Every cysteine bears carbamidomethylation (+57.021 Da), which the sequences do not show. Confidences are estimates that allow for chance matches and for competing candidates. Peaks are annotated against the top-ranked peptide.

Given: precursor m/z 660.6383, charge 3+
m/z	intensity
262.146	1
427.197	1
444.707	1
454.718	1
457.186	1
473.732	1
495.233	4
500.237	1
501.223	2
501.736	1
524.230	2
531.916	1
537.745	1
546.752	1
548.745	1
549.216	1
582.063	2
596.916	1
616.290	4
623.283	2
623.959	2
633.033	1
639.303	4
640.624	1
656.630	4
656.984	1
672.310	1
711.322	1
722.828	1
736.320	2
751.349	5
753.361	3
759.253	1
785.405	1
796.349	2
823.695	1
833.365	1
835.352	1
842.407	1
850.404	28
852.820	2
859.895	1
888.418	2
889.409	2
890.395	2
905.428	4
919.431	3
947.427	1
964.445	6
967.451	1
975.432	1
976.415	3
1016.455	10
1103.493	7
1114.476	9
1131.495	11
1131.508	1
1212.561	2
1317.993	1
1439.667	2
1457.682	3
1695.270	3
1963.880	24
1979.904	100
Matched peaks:
y5 639.303
y6 +N 753.361
y7 +P 850.404
y8 +N 964.445
y9^2 +Q 546.752
y11^2 +NH 672.310
b4 524.230
b6 +LN 751.349
b7 +H 888.418
b7^2 444.707
b8 +Q 1016.455
b14^2 859.895
y6-NH3 736.320
y7-NH3 833.365
y8-NH3 947.427
y8-H2O^2 473.732
y9-H2O^2 537.745
y10-NH3 1212.561
y12-NH3 1439.667
prec 1979.904
Peptide: QFE[Dehydrated]HLNHQNPNTFESR
Estimated confidence: 85%
Mods: dehydration on E3
Molecular formula: C86H122N28O27
Calculated monoisotopic mass: 1978.9034 Da
Precursor error: -5.2 ppm
Share of listed intensity explained: 59%
Bond coverage: 9 of 15
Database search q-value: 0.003
Source protein: Nucleobindin-2 (Nucb2, P81117)
Position in protein: 138-153
Observed mass: 1978.893 Da
Residues the ladder does not order: Q1-H4, T12-E14, S15-R16

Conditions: Sampled organism(s): Mus musculus. Conditions of this sample: material: sperm from caudal epididymis; time: 8 weeks old; multiplexed genotypes: Tmem232 knockout and wild type. Peptides were produced with trypsin as the protease. Instrument for these spectra: timsTOF Pro. Charge deconvolution was applied to those fragments whose charge was readable.